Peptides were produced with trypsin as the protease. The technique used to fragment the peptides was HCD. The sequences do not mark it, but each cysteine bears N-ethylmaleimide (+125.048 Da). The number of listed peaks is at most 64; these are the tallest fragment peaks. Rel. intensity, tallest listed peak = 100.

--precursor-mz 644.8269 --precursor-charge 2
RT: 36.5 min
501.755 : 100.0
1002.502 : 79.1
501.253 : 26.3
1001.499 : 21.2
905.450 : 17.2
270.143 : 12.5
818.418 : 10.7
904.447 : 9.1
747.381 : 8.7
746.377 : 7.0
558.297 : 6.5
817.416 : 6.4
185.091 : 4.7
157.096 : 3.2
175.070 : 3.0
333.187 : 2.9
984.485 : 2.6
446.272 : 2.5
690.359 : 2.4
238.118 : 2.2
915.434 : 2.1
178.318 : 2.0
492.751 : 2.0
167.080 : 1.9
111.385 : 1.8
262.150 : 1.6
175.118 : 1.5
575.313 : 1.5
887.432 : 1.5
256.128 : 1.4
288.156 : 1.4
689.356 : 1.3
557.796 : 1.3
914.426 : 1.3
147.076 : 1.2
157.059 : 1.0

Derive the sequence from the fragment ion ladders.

The precursor has m/z 644.8269 and charge 2+, which gives a neutral mass of 1287.639 Da.

Start at 19.018 (water plus a proton) and follow the y series from the C-terminus:
y1 175.118: +156.100 = R
y2 262.150: +87.032 = S
y3 333.187: +71.037 = A
y4 446.272: +113.085 = L/I
y5 575.313: +129.041 = E
y6 689.356: +114.043 = N
y7 746.377: +57.021 = G
y8 817.416: +71.039 = A
y9 904.447: +87.031 = S
y10 1001.499: +97.052 = P
Taking the last y ion from MH+ leaves 287.15 = a gap that fits M + R (order open)

b series read N-terminus first; origin at a proton (1.007):
b2 175.070: +174.063 = maybe S + S
b3 288.156: +113.086 = L/I

From these steps alone: [gap 174.063]LPSAGNELASR. I and L are not distinguished.

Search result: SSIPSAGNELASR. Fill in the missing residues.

SS weighs 174.064, for the gap of 174.063.
Calculated mass 1287.642 Da; observed 1287.639 Da.

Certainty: very strong, 99%
Annotated peaks:
y10++	501.253
y10+	1001.499
b3-H2O+	270.143
y9+	904.447
y7+	746.377
y8+	817.416
b2+	175.070
y3+	333.187
y4+	446.272
int PSA-H2O	238.118
y2+	262.150
y1+	175.118
y5+	575.313
int PSA	256.128
b3+	288.156
y6+	689.356
y11++	557.796
a2+	147.076
b2-H2O+	157.059